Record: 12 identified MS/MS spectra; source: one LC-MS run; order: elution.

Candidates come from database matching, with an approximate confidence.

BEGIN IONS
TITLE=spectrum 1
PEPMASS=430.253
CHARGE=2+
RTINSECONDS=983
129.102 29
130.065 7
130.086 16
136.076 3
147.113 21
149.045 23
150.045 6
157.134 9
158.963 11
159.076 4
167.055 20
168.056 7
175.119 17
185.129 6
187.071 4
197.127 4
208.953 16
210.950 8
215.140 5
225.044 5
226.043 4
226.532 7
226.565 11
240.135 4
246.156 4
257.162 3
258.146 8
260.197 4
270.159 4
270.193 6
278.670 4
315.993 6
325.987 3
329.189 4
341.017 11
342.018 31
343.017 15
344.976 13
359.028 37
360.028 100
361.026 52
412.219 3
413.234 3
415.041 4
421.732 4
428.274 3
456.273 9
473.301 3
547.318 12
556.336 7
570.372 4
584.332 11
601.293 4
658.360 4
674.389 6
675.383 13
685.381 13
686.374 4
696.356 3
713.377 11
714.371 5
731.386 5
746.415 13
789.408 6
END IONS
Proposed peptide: IAQSTLAR
Match confidence: 90%
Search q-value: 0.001
Observed mass: 858.491 Da
Annotated peaks:
157.13  a2
175.12  y1
185.13  b2
246.16  y2
329.19  y6-H2O++
421.73  precursor-NH3++
547.32  y5
658.36  y6-NH3
675.38  y6
685.38  b7
746.42  y7

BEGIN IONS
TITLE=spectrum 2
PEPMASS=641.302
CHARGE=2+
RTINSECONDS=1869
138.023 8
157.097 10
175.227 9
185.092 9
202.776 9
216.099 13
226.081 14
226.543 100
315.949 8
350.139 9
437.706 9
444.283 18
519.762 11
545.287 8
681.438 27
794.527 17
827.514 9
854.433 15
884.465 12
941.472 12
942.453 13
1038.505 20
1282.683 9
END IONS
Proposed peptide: ENPSSSLYDAAK
Match confidence: 90%
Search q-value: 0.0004
Observed mass: 1280.589 Da
Annotated peaks:
216.10  a2
226.08  b2-H2O
519.76  y10++
854.43  y8
941.47  y9
1038.51  y10

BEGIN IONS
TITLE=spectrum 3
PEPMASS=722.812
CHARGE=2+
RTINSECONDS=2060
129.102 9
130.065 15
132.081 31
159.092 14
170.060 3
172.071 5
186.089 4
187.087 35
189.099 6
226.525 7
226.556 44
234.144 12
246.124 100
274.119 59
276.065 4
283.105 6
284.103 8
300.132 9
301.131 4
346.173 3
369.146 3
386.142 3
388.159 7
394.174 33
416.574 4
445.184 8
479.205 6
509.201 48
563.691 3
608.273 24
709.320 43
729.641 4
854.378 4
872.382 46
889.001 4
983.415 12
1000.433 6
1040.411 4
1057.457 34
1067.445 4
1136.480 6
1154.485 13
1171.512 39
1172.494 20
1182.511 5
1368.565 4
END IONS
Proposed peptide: SWNGQYTVDC(cam)SK
Match confidence: 99%
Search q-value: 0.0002
Observed mass: 1443.609 Da
Annotated peaks:
129.10  y1-H2O
159.09  Imm-W
172.07  int NG
186.09  int GQ
234.14  y2
246.12  a2
274.12  b2
276.07  int DC(cam)
300.13  int NGQ
301.13  int WN
388.16  b3
394.17  y3
445.18  b4
509.20  y4
608.27  y5
709.32  y6
854.38  y7-H2O
872.38  y7
983.42  y8-NH3
1000.43  y8
1057.46  y9
1154.49  y10-NH3
1171.51  y10

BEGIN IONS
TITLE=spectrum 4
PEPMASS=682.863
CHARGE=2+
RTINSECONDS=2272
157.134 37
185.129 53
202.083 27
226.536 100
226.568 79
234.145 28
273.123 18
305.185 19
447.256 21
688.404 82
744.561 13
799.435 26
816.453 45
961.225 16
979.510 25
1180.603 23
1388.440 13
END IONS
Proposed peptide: IASNYQGALAAASK
Match confidence: 99%
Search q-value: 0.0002
Observed mass: 1363.711 Da
Annotated peaks:
157.13  a2
185.13  b2
202.08  int SN
234.15  y2
305.19  y3
447.26  y5
688.40  y8
799.44  y9-NH3
816.45  y9
979.51  y10
1180.60  y12

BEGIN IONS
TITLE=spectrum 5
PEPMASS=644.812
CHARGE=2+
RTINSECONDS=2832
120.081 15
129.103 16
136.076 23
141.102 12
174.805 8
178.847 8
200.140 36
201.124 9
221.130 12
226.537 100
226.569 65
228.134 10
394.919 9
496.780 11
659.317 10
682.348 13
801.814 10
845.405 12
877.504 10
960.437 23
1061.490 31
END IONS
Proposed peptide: NLTDYYVSSAR
Match confidence: 90%
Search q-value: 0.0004
Observed mass: 1287.609 Da
Annotated peaks:
136.08  Imm-Y
200.14  a2
228.13  b2
682.35  y6
845.41  y7
960.44  y8
1061.49  y9

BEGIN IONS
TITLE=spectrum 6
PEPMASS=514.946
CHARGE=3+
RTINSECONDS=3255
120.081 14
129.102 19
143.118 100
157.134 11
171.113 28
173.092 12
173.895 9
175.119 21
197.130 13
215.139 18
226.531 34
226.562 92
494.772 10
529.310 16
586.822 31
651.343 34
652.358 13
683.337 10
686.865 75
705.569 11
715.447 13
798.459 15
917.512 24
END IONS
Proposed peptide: GIAEDIETGRVNLR
Match confidence: 90%
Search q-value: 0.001
Observed mass: 1541.816 Da
Annotated peaks:
143.12  a2
171.11  b2
175.12  y1
529.31  y9++
586.82  y10++
651.34  y11++
686.87  y12++
798.46  y7-NH3

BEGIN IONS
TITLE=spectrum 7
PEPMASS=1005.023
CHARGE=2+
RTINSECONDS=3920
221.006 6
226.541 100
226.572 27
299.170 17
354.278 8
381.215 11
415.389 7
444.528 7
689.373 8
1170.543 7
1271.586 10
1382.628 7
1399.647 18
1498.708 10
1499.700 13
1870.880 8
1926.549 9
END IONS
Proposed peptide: QAVVLVQTC(cam)SYAGTGDVLK
Match confidence: 90%
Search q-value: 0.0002
Observed mass: 2008.031 Da
Annotated peaks:
299.17  b3
381.22  b4-NH3
689.37  y7
1170.54  y11
1271.59  y12
1382.63  y13-NH3
1399.65  y13
1498.71  y14
1499.70  y14 M+1

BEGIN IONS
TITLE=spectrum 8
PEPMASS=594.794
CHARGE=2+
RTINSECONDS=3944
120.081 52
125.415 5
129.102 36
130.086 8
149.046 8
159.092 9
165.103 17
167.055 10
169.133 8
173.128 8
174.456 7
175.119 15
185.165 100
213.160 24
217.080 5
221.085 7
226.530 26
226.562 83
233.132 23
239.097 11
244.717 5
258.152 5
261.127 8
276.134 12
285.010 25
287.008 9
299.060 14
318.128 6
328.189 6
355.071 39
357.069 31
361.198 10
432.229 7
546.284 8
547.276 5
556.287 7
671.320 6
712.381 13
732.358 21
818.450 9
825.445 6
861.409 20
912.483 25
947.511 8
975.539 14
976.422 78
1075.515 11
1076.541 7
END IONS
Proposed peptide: LVDEWNAWR
Match confidence: 99%
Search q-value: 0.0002
Observed mass: 1187.573 Da
Annotated peaks:
159.09  Imm-W
175.12  y1
185.17  a2
213.16  b2
328.19  b3
361.20  y2
432.23  y3
546.28  y4
732.36  y5
861.41  y6
976.42  y7
1075.52  y8

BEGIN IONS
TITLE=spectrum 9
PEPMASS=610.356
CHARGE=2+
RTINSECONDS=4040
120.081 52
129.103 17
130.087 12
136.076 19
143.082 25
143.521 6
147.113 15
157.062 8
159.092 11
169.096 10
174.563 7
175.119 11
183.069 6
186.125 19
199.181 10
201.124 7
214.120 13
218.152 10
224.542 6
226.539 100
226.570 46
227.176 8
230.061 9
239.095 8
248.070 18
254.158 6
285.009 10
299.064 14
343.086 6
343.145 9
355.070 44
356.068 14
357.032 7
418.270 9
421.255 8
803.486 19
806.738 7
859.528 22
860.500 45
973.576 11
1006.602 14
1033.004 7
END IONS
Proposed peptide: AAAFGTGLILSAK
Match confidence: 99%
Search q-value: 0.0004
Observed mass: 1218.697 Da
Annotated peaks:
120.08  Imm-F
129.10  y1-H2O
130.09  y1-NH3
143.08  b2
147.11  y1
186.13  a3
201.12  y2-NH3
214.12  b3
218.15  y2
418.27  y4
421.26  y9-H2O++
859.53  y9
1006.60  y10

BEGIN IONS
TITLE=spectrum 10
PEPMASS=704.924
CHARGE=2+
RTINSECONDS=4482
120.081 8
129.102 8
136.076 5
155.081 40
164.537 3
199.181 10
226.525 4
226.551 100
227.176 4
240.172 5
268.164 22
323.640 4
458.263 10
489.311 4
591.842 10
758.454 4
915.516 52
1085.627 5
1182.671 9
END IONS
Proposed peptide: ILPGLPLSEASAIK
Match confidence: 90%
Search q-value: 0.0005
Observed mass: 1407.833 Da
Annotated peaks:
129.10  y1-H2O
199.18  a2
227.18  b2
268.16  int LPG
458.26  y9++
489.31  y5
591.84  y12++
915.52  y9
1085.63  y11
1182.67  y12

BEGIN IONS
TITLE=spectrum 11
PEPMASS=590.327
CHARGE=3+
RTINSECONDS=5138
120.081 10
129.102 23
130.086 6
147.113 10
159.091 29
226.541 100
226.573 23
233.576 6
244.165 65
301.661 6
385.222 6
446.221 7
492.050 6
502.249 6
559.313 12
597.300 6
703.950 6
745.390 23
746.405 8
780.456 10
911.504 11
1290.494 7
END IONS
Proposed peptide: IKGPLGVDMLWLSDPK
Match confidence: 90%
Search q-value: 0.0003
Observed mass: 1767.959 Da
Annotated peaks:
129.10  y1-H2O
130.09  y1-NH3
147.11  y1
159.09  Imm-W
244.17  y2
446.22  y4
559.31  y5
745.39  y6
780.46  b8
911.50  b9

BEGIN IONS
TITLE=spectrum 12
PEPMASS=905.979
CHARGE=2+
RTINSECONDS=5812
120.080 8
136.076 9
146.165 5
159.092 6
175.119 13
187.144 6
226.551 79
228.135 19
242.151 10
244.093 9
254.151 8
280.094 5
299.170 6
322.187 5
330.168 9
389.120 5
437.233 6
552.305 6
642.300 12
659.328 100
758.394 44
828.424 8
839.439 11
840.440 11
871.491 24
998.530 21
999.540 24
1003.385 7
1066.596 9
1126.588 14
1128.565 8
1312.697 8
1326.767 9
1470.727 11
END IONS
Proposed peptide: LNLGTWQGIYLTEFR
Match confidence: 99%
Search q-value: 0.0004
Observed mass: 1809.943 Da
Annotated peaks:
120.08  Imm-F
136.08  Imm-Y
159.09  Imm-W
175.12  y1
228.14  b2
299.17  int QGI
322.19  y2
828.42  y6
998.53  y8
999.54  y8 M+1
1126.59  y9
1470.73  y12

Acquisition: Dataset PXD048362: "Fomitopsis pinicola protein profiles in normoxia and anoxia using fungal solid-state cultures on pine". organism=Fomitopsis pinicola. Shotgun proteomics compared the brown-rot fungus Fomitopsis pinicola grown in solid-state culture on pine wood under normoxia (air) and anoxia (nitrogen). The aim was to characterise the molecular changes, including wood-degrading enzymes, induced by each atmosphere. Proteins run briefly into SDS-PAGE, excised as a single band, trypsin digested; peptides analysed by LC-MS/MS on an Orbitrap (Q-Exactive HF / Exploris 480). Digested with trypsin. The instrument used was Orbitrap Exploris 480.